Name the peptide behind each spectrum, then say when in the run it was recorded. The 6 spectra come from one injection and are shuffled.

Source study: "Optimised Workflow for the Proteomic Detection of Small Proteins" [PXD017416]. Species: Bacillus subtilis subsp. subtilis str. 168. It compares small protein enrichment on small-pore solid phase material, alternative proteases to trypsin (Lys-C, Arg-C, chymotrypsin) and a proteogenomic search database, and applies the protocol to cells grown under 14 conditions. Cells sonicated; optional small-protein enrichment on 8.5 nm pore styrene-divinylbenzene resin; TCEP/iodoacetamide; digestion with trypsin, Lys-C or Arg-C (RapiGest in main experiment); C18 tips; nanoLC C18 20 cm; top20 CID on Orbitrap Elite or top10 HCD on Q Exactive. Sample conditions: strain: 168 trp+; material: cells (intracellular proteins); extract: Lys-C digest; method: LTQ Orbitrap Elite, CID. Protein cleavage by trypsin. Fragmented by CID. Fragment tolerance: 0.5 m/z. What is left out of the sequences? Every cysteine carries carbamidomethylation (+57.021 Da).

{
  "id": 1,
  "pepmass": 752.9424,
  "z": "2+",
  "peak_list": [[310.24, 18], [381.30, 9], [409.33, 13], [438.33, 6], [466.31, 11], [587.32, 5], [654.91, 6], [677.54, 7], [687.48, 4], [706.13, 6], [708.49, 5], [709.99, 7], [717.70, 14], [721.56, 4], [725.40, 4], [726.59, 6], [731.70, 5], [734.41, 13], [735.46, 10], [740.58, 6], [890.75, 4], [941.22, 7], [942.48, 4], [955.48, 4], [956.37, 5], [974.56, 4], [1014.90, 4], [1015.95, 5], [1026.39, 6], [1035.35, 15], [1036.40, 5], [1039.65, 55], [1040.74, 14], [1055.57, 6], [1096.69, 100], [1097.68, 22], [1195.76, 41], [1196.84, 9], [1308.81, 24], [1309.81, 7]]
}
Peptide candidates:
1. PVIVGPYTFVTLAK	secure
Assignments: y8+ 942.48 | y9+ 1039.65 | y10+ 1096.69 | y11+ 1195.76 | y12+ 1308.81 | y12++ 654.91 | b3+ 310.24 | b4+ 409.33 | b5+ 466.31 | b7+ 726.59 | b9+ 974.56 | b7-H2O+ 708.49 | b10-H2O+ 1055.57 | a4+ 381.30 | a5+ 438.33 | y9+ isotope 1040.74 | y10+ isotope 1097.68 | y11+ isotope 1196.84 | y12+ isotope 1309.81
tR = 51.7 min

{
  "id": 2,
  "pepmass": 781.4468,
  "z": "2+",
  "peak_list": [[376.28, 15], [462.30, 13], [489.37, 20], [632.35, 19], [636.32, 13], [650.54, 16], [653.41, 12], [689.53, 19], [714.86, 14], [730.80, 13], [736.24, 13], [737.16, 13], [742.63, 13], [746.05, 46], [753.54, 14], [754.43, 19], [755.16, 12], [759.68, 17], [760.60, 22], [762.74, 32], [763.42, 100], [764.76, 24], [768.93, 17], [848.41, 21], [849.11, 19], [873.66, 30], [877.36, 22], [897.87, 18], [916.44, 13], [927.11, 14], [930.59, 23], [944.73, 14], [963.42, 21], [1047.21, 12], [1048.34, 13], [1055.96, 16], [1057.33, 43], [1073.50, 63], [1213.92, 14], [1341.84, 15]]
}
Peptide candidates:
1. DFLIGTLIGGIIGATT	secure
Assignments: y5+ 462.30 | y7+ 632.35 | y8+ 689.53 | y12+ 1073.50 | b3+ 376.28 | b4+ 489.37 | b7+ 760.60 | b8+ 873.66 | b9+ 930.59 | b12+ 1213.92 | b14+ 1341.84 | b7-H2O+ 742.63
tR = 85.3 min

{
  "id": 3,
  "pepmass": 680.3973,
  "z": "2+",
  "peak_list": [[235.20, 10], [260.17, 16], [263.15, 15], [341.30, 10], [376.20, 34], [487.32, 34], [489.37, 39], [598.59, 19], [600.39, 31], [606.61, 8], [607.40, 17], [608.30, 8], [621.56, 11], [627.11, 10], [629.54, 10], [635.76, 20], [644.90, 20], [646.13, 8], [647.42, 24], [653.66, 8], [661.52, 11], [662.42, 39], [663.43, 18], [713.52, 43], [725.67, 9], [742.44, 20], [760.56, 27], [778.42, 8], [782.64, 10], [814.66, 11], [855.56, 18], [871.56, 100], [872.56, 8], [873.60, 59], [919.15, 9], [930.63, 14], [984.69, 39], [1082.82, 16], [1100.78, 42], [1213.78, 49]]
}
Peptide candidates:
1. DFLIGTLIGGIIGA	secure
Assignments: y3+ 260.17 | y6+ 487.32 | y7+ 600.39 | y8+ 713.52 | y9+ 814.66 | y10+ 871.56 | y11+ 984.69 | b2+ 263.15 | b3+ 376.20 | b4+ 489.37 | b6+ 647.42 | b7+ 760.56 | b8+ 873.60 | b9+ 930.63 | b11+ 1100.78 | b12+ 1213.78 | b6-H2O+ 629.54 | b7-H2O+ 742.44 | b8-H2O+ 855.56 | a2+ 235.20 | y10+ isotope 872.56
tR = 83.5 min

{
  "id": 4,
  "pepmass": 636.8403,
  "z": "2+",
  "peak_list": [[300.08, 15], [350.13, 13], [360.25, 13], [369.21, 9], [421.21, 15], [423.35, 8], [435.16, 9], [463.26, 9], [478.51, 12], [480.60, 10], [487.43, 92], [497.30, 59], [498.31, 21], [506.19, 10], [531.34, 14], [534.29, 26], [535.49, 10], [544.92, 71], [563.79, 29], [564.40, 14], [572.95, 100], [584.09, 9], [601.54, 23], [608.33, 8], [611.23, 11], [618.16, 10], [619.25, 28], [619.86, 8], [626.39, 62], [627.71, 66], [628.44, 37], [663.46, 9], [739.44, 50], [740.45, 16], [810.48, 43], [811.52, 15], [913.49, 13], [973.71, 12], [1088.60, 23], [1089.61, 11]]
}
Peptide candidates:
1. AIDYAIEHGRK	secure
Assignments: y3+ 360.25 | y4+ 497.30 | y5+ 626.39 | y6+ 739.44 | y7+ 810.48 | y8++ 487.43 | y9+ 1088.60 | y9++ 544.92 | y10++ 601.54 | b3+ 300.08 | b4+ 463.26 | b5+ 534.29 | b8+ 913.49 | b10++ 563.79 | y5-H2O+ 608.33 | a4+ 435.16 | precursor-H2O++ 627.71 | y4+ isotope 498.31 | y6+ isotope 740.45 | y7+ isotope 811.52 | y9+ isotope 1089.61
tR = 13.1 min

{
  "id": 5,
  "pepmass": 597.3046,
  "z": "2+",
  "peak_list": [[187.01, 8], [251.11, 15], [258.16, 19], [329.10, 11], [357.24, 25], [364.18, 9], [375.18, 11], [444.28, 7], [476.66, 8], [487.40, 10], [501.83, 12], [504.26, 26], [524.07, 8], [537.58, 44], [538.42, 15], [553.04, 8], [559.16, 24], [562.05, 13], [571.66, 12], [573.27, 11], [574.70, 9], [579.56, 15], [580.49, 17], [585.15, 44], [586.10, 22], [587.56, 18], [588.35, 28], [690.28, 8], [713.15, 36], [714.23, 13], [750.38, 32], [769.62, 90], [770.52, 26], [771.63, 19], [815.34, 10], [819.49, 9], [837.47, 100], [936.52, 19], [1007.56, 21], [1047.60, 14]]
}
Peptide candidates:
1. GEAVSFVEEVK	secure
Assignments: y3+ 375.18 | y4+ 504.26 | y6+ 750.38 | y7+ 837.47 | y8+ 936.52 | y9+ 1007.56 | b2+ 187.01 | b3+ 258.16 | b4+ 357.24 | b5+ 444.28 | b7+ 690.28 | b10+ 1047.60 | b6-H2O+ 573.27 | b8+ or y7-H2O+ 819.49 | precursor-H2O++ 588.35
tR = 31.7 min

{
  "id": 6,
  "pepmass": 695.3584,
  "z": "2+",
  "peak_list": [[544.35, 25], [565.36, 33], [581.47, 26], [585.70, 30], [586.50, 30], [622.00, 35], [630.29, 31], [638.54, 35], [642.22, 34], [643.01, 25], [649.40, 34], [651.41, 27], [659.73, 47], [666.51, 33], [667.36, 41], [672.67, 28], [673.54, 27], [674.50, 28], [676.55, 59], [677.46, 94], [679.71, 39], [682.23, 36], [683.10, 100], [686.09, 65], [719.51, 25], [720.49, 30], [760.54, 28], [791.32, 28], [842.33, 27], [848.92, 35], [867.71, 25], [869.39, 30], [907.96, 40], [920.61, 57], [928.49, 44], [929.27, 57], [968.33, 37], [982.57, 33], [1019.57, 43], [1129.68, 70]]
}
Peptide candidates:
1. AEAVVCAPALFLE	secure
Assignments: y7+ 760.54 | y8+ 920.61 | y9+ 1019.57 | b6+ 630.29 | b9+ 869.39 | b10+ 982.57 | b11+ 1129.68
tR = 57.8 min